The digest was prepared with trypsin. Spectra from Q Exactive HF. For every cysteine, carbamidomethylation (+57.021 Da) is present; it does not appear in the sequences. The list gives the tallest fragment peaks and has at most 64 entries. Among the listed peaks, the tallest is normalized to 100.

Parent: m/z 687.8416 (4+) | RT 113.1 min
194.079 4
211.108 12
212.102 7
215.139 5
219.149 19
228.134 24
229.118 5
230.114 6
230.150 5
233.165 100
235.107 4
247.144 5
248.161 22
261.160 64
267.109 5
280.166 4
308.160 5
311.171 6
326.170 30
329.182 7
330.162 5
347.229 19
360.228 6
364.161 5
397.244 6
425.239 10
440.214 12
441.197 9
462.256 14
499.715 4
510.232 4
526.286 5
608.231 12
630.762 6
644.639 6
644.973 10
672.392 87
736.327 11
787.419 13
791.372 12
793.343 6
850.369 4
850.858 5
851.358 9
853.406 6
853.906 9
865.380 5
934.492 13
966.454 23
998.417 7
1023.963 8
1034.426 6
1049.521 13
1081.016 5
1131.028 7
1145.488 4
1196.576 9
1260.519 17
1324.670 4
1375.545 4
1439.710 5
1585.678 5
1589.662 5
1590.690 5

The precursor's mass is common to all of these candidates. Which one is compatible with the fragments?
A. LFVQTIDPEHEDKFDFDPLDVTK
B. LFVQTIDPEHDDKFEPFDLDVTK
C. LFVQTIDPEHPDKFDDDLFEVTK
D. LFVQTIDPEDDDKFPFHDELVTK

A: LFVQTIDPEHEDKFDFDPLDVTK. Matching b and y ions: 17 for A, 11 for B, 9 for C and 9 for D.

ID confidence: firm
Fragment ions:
mz,ion
248.161,y(2)
347.229,y(3)
462.256,y(4)
672.392,y(6)
787.419,y(7)
934.492,y(8)
1049.521,y(9)
1196.576,y(10)
1324.670,y(11)
1439.710,y(12)
853.406,y(14)++
966.454,y(16)++
644.639,y(16)+++
1023.963,y(17)++
1131.028,y(19)++
261.160,b(2)
360.228,b(3)
230.150,y(2)-H2O
233.165,a(2)
212.102,QT-H2O internal
215.139,TI internal
219.149,FV-CO internal
228.134,VQ internal
229.118,ID internal
230.114,QT internal
247.144,FV internal
267.109,EH internal
311.171,VQT-H2O internal
326.170,IDP internal
329.182,VQT internal
364.161,PEH internal
425.239,PLDV internal
441.197,DPLD internal
510.232,HEDK internal
526.286,PLDVT internal
608.231,PEHED internal
736.327,PEHEDK internal
644.973,y(16)+++ M+1
853.906,y(14)++ M+1